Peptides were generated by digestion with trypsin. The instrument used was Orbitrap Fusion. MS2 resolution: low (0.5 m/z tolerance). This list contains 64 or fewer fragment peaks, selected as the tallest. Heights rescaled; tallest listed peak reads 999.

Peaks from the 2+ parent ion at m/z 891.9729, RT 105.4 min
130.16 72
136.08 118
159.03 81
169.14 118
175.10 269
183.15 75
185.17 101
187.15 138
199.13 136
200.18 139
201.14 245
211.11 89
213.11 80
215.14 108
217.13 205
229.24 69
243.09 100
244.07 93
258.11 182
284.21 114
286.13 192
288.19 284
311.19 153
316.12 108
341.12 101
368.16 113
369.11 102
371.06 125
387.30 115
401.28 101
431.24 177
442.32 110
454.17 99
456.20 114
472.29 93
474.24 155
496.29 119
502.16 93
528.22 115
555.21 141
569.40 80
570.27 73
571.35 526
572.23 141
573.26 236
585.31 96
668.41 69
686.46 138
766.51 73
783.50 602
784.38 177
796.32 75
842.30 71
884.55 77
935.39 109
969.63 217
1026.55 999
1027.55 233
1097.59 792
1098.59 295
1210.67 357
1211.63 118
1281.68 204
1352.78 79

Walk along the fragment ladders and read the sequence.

With m/z 891.9729 and charge 2+, the precursor has a neutral mass of 1781.931 Da.

The y-ion series, read from the C-terminus, with a start of 19.018 (water plus a proton):
y1 175.10: +156.08 = R
y3 387.30: +212.20 = possibly D + P, or L/I + V (order not shown)
y5 571.35: +184.05 = possibly A + L/I, or P + S (order not shown)
y6 686.46: +115.11 = D
y7 783.50: +97.04 = P
y8 969.63: +186.13 = W
y9 1026.55: +56.92 = G
y10 1097.59: +71.04 = A
y11 1210.67: +113.08 = L/I
y12 1281.68: +71.01 = A
y13 1352.78: +71.10 = A
Gap from the last y ion to MH+: 430.16 = a stretch of undetermined residues

b series read N-terminus first; origin at a proton (1.007):
b2 217.13: +216.12 = possibly D + T, or E + S (order not shown)
b3 316.12: +98.99 = V
b4 431.24: +115.12 = D
b5 502.16: +70.92 = A
b6 573.26: +71.10 = A

These steps get as far as <216.12>VDAALAGWPD<184.05><212.20>R, leaving the gaps open. L stands for leucine or isoleucine, which have the same mass.

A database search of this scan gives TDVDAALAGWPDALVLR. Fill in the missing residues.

216.12: TD, 216.075 by calculation
184.05: AL, 184.121 by calculation
212.20: VL, 212.152 by calculation
Peptide mass: 1781.931 Da (calculated).

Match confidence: confident, 99%
Marked peaks:
mz,ion
159.03,imm W
175.10,y1
199.13,b2-18
217.13,b2
288.19,y2 or a3
316.12,b3
387.30,y3
431.24,b4
474.24,a5
502.16,b5
555.21,b6-18
571.35,y5
572.23,y5 M+1
573.26,b6
686.46,y6
766.51,y7-17
783.50,y7
784.38,y7 M+1
796.32,b9-18
969.63,y8
1026.55,y9
1027.55,y9 M+1
1097.59,y10
1098.59,y10 M+1
1210.67,y11
1211.63,y11 M+1
1281.68,y12
1352.78,y13